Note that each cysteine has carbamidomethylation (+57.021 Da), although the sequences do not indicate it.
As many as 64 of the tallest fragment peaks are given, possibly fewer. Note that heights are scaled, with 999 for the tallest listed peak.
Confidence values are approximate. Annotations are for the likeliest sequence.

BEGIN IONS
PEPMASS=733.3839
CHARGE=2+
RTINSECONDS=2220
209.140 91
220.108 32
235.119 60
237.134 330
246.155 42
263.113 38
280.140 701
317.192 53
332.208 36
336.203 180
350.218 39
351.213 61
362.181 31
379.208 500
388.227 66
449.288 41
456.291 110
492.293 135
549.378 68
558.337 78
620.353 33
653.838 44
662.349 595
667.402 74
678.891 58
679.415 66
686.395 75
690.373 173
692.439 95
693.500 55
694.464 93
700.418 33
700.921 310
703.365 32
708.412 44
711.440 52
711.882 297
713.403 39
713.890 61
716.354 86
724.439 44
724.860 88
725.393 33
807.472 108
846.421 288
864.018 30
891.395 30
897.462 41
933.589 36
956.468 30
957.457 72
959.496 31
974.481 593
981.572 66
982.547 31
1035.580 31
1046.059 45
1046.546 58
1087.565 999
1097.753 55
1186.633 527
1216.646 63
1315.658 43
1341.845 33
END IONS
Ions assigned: 1087.565: y(10), 280.140: b(2), 662.349: y(12)++, 974.481: y(9), 1186.633: y(11), 379.208: b(3), 237.134: int(HV), 846.421: y(8), 492.293: b(4), 209.140: int(HV-CO), 558.337: y(6), 686.395: y(7), 957.457: y(9)-NH3, 388.227: y(4), 351.213: a(3), 317.192: y(3), 653.838: y(12)-NH3++, 246.155: y(2), 350.218: int(HVI), 620.353: b(5)
Putative IDs:
- [+43.0058]-VHVIQCQGLAAAR | 99%
PTMs: carbamylation on the N-terminus | Elemental formula: C61H104N22O18S | Calculated monoisotopic mass: 1464.7620 Da | Explained intensity: 63% | Backbone bonds with an ion: 10 of 12 | Protein: Synaptotagmin-like protein 1 (SYTL1, Q8IYJ3) | Position in protein: 285-297 | Taxon: Homo sapiens | Observed mass: 1464.753 Da | Order not shown by the fragments: G8-L9, A12-R13

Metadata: Sample origin: Homo sapiens. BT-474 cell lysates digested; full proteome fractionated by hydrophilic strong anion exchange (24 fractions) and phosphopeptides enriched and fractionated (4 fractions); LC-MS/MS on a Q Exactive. Sample conditions: strain: BT-474; material: cultured breast cancer cells; extract: full proteome, hydrophilic strong anion exchange fractionation; fraction: 1. Digestion of the proteins employed trypsin. The data were collected using HCD fragmentation.